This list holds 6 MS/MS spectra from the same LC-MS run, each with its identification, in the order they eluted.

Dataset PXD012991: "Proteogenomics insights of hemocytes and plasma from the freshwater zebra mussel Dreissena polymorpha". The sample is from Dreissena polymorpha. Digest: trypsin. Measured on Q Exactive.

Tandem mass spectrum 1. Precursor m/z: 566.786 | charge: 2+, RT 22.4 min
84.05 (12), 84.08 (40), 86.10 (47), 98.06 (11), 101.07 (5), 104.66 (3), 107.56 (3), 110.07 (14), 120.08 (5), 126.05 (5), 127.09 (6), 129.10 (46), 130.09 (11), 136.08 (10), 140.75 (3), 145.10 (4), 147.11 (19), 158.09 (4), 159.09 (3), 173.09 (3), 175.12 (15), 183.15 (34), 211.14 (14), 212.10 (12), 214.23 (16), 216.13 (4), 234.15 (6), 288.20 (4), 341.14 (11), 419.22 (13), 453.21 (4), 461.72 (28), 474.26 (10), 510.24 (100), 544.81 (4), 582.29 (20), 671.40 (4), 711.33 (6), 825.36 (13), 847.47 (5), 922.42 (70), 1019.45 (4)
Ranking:
  IPPNEYGQSK: 99%
Assigned peaks: Imm-E-H2O 84.05, Imm-K-NH3 84.08, Imm-L/I 86.10, Imm-Q 101.07, y1-H2O+ 129.10, y1-NH3+ 130.09, Imm-Y 136.08, y1+ 147.11, a2+ 183.15, b2+ 211.14, int. PN 212.10, y2-H2O+ 216.13, y2+ 234.15, int. PNE 341.14, y4+ 419.22, y8-NH3++ 453.21, y8++ 461.72, y9++ 510.24, y5+ 582.29, y6+ 711.33, y7+ 825.36, y8+ 922.42

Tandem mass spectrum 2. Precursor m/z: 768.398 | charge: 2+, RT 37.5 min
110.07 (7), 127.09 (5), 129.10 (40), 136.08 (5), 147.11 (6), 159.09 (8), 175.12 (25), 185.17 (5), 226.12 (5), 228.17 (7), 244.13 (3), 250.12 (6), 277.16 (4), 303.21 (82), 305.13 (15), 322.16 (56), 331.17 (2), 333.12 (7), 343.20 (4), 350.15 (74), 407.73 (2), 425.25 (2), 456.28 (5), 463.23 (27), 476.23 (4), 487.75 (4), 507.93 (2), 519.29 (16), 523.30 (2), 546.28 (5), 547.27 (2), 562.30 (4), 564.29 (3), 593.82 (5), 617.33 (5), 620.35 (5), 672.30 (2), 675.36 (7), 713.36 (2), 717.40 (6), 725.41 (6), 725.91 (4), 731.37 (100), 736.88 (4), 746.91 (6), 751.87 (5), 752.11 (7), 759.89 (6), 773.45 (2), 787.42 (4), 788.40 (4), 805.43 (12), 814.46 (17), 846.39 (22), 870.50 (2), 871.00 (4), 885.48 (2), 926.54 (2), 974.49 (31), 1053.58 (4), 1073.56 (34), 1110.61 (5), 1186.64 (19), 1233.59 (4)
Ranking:
  WYIVKDPDTDKR: 99%
Assigned peaks: Imm-Y 136.08, Imm-W 159.09, y1+ 175.12, int. VK 228.17, int. KD 244.13, int. YI 277.16, y2+ 303.21, a2+ 322.16, int. VKD 343.20, b2+ 350.15, int. IVKD 456.28, b3+ 463.23, y8++ 487.75, y4+ 519.29, b4+ 562.30, y10++ 593.82, y11++ 675.36, y6-H2O+ 713.36, y6+ 731.37, precursor-NH3++ 759.89, b6-NH3+ 788.40, b6+ 805.43, y7+ 846.39, y8+ 974.49, y9+ 1073.56, y10+ 1186.64
Likely interfering peptide: QLGHGAPPPPIKGPAAPPPPPPGR [z=3] - y5+ 523.30, b6+ 564.29, y6+ 620.35, y8+ 814.46, y11+ 1053.58, y12+ 1110.61

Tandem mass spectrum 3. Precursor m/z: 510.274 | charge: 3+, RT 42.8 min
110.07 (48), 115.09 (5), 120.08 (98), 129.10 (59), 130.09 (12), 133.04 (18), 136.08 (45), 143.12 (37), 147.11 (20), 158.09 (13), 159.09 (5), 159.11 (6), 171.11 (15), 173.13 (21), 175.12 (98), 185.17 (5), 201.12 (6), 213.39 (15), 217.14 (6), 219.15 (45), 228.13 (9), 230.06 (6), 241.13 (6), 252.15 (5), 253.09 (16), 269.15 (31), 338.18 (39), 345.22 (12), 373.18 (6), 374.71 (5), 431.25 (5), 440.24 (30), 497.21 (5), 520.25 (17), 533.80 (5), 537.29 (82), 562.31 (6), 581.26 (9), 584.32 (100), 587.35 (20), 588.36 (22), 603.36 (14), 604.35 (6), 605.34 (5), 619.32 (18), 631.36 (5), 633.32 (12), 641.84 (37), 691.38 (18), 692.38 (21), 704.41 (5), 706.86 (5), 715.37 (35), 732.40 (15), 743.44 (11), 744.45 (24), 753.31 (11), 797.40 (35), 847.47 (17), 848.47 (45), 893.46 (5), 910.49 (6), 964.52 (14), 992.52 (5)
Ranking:
  VFDTRLPYPGAHR: 99%
Assigned peaks: Imm-H 110.07, Imm-F 120.08, Imm-Y 136.08, y1-NH3+ 158.09, y1+ 175.12, a2+ 219.15, y5++ 269.15, int. DTR 373.18, y4+ 440.24, int. FDTR 520.25, y9++ 533.80, y5+ 537.29, y10++ 584.32, b5+ 619.32, y11-NH3++ 633.32, y11++ 641.84, a6+ 704.41, y12-NH3++ 706.86, y12++ 715.37, b6+ 732.40, y7+ 797.40, y8-NH3+ 893.46, y8+ 910.49, a8+ 964.52, b8+ 992.52

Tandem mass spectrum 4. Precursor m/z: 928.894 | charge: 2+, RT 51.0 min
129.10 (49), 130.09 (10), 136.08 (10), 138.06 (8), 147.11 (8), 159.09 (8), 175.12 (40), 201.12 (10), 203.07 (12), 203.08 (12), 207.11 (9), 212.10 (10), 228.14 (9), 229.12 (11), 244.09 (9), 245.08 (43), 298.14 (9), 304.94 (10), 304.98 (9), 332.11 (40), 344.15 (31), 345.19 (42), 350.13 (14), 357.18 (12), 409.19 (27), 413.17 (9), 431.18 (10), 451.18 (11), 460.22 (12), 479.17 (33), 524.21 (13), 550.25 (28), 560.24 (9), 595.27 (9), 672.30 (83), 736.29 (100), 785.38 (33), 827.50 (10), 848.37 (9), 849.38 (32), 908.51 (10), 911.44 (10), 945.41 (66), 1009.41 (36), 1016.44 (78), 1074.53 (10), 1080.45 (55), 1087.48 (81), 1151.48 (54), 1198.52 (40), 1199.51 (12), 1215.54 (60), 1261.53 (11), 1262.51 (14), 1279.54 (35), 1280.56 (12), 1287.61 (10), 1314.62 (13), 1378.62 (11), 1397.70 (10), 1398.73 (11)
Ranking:
  FSDEVQAAC(+57.02)LPDDSM(+15.99)R: 99%
Assigned peaks: y1+ 175.12, a2+ 207.11, int. DEV 344.15, y3-CH4SO+ 345.19, b3+ 350.13, int. EVQ 357.18, y3+ 409.19, a4+ 451.18, y4-CH4SO+ 460.22, b4+ 479.17, y4+ 524.21, b5-H2O+ 560.24, y6-CH4SO+ 672.30, y6+ 736.29, y7-CH4SO+ 785.38, b8+ 848.37, y7+ 849.38, y8-CH4SO+ 945.41, y8+ 1009.41, y9-CH4SO+ 1016.44, y9+ 1080.45, y10-CH4SO+ 1087.48, y10+ 1151.48, y11-CH4SO+ 1215.54, y11-H2O+ 1261.53, y11-NH3+ 1262.51, y11+ 1279.54, y12+ 1378.62

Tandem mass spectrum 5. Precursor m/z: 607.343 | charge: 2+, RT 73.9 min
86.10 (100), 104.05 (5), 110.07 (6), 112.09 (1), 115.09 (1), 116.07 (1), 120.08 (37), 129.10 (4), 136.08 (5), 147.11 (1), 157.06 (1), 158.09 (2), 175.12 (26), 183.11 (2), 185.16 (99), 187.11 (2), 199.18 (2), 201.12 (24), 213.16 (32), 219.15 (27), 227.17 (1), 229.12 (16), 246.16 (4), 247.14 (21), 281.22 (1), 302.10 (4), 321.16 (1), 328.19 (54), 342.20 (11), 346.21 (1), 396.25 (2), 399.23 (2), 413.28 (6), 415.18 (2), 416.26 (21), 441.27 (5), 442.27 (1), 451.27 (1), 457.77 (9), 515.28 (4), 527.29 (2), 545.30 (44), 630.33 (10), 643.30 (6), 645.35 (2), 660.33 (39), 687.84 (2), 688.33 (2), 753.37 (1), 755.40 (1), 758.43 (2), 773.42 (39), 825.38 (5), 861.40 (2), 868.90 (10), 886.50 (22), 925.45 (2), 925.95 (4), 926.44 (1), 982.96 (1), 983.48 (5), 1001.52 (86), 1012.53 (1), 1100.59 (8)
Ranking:
  LVDLLDEGLAR: 99%
Assigned peaks: Imm-L/I 86.10, Imm-R-NH3 112.09, y1-NH3+ 158.09, y1+ 175.12, a2+ 185.16, int. LL-CO 199.18, int. DL-CO 201.12, b2+ 213.16, int. LL 227.17, int. DL 229.12, y2+ 246.16, int. DEG 302.10, b3+ 328.19, int. DLL 342.20, y4-NH3+ 399.23, a4+ 413.28, int. LDEG 415.18, y4+ 416.26, b4+ 441.27, y5-H2O+ 527.29, y5+ 545.30, y6-NH3+ 643.30, y6+ 660.33, y7-H2O+ 755.40, y7+ 773.42, y8+ 886.50, y9+ 1001.52, y10+ 1100.59

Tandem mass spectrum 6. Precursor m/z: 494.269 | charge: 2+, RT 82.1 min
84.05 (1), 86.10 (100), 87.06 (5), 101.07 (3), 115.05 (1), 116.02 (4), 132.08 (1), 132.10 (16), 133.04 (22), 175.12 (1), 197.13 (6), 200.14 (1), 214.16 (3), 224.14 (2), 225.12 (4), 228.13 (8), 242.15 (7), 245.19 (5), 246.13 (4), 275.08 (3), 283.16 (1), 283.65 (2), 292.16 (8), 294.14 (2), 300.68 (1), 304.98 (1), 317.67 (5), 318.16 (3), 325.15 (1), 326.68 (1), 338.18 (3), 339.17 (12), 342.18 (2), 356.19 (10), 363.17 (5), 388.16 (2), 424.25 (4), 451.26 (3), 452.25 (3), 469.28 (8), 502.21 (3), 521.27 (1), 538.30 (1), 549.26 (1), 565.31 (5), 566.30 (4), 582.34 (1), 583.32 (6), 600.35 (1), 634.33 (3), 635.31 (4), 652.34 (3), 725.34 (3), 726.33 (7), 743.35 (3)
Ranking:
  QLNLNC(+57.02)LI: 99%
Assigned peaks: Imm-Q-NH3 84.05, Imm-L/I 86.10, Imm-N 87.06, a1+ 101.07, y1+ 132.10, Imm-C(cam) 133.04, int. LN-CO 200.14, a2+ 214.16, b2-H2O+ 224.14, b2-NH3+ 225.12, int. LN 228.13, b2+ 242.15, y2+ 245.19, int. NC(+57.02) 275.08, b3-H2O+ 338.18, b3-NH3+ 339.17, int. NLN 342.18, b3+ 356.19, int. LNC(+57.02) 388.16, b4-H2O+ 451.26, b4-NH3+ 452.25, b4+ 469.28, int. NLNC(+57.02) 502.21, b5-H2O+ 565.31, b5+ 583.32, b6-H2O+ 725.34, b6-NH3+ 726.33, b6+ 743.35